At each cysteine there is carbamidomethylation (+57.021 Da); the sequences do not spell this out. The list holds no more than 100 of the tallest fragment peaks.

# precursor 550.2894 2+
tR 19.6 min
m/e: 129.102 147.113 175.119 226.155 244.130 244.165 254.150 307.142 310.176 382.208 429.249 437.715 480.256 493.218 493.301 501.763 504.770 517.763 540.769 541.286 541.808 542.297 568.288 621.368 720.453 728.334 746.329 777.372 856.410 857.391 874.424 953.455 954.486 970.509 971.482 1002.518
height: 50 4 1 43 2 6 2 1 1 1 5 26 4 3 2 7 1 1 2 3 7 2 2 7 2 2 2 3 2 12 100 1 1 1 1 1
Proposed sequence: PKPGVQWCK (prob. 0.99)
Formula: C50H78N14O12S; Theoretical neutral mass: 1098.5644 Da; Precursor error: -0.2 ppm; Matched intensity: 83%; Measured neutral mass: 1098.564 Da; Stretches of unproven order: G4-Q6
Peaks accounted for:
129.102	y1-H2O
147.113	y1
226.155	b2
254.150	int. PGV
307.142	y2
382.208	int. PGVQ
437.715	y7(2+)
493.218	y3
501.763	y8(2+)
541.286	p-H2O(2+)
568.288	int. PGVQW
777.372	y6
857.391	y7-NH3
874.424	y7
1002.518	y8

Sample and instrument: Sample details: run type: standard. Fragment ions were generated by HCD. The peptides are synthetic standards.